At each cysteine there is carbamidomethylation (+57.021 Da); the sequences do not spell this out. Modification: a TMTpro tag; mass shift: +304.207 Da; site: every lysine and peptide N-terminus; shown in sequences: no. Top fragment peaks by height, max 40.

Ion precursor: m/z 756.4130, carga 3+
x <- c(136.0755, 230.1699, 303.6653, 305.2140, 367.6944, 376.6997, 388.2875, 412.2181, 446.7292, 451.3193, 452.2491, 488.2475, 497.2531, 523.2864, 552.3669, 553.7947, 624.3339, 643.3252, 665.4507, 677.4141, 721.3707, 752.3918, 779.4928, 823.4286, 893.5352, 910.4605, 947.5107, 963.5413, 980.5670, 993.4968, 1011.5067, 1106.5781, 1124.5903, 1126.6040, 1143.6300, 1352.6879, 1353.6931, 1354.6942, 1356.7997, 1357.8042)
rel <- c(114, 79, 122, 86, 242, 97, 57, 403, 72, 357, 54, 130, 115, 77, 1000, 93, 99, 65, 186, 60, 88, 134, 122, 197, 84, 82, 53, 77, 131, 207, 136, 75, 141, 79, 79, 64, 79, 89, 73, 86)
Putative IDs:
1. M(ox)ATQASTLYSNNITK (confident, 99%)
Chemical formula: C85[13C]14H165N21[15N]4O32S; Calculated mass: 2266.2124 Da; Bond coverage: 14 of 14; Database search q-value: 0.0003; Protein match: NAD(P) transhydrogenase, mitochondrial (NNT, Q13423); Location: 380-394
Peak assignments: 451.32 [y1]; 552.37 [y2]; 665.45 [y3]; 779.49 [y4]; 893.54 [y5]; 980.57 [y6]; 1143.63 [y7]; 452.25 [b1]; 523.29 [b2]; 624.33 [b3]; 752.39 [b4]; 823.43 [b5]; 910.46 [b6]; 1011.51 [b7]; 1124.59 [b8]; 963.54 [y6-NH3]; 1126.60 [y7-NH3]; 947.51 [b7-CH4SO]; 993.50 [b7-H2O]; 1106.58 [b8-H2O]; 136.08 [immonium Y]; 305.21 [whole tag]

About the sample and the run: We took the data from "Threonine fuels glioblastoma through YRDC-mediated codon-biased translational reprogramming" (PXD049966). Sampled organism(s): Homo sapiens. The study asks how threonine and the tRNA t6A-modifying enzyme YRDC support elevated translation in glioblastoma stem cells. Proteomes of patient-derived glioblastoma stem cells grown in control or threonine-altered medium were compared using multiplexed TMTpro labelling. The protease used was trypsin. The instrument was Orbitrap Fusion Lumos, and the fragmentation method was HCD.